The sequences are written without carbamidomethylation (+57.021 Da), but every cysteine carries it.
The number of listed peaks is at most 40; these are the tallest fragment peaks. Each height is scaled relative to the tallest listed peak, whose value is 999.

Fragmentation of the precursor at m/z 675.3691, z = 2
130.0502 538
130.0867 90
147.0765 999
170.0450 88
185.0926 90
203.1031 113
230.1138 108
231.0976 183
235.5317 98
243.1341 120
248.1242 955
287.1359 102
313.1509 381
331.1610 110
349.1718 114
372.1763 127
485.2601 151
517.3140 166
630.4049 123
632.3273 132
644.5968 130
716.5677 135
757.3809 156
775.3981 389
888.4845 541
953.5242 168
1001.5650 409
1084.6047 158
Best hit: KQFLEELLTTQ
P(correct): 99%
PTMs: none; Formula: C61H100N14O20; Calculated mass: 1348.7238 Da; Cleavages seen: 6 of 10; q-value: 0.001; Observed mass: 1348.724 Da; Cleavage: one end was not made by the enzyme
Annotation:
130.0502 538 y1-NH3
130.0867 90 n/a
147.0765 999 y1
170.0450 88 n/a
185.0926 90 internal TT-H2O
203.1031 113 internal TT
230.1138 108 y2-H2O
231.0976 183 y2-NH3
235.5317 98 n/a
243.1341 120 internal LE
248.1242 955 y2
287.1359 102 n/a
313.1509 381 n/a
331.1610 110 y3-H2O
349.1718 114 y3
372.1763 127 internal LEE
485.2601 151 internal LEEL
517.3140 166 b4
630.4049 123 n/a
632.3273 132 n/a
644.5968 130 n/a
716.5677 135 n/a
757.3809 156 b6-H2O
775.3981 389 b6
888.4845 541 b7
953.5242 168 n/a
1001.5650 409 b8
1084.6047 158 b9-H2O

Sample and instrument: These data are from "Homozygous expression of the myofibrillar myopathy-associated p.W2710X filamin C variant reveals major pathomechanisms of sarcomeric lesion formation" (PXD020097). The specimen is from Mus musculus. Recorded for this sample: material: soleus muscle fiber sarcoplasm, laser-microdissected; extract: tryptic digest. Protease for the digest: trypsin. The peptides were measured on Q Exactive.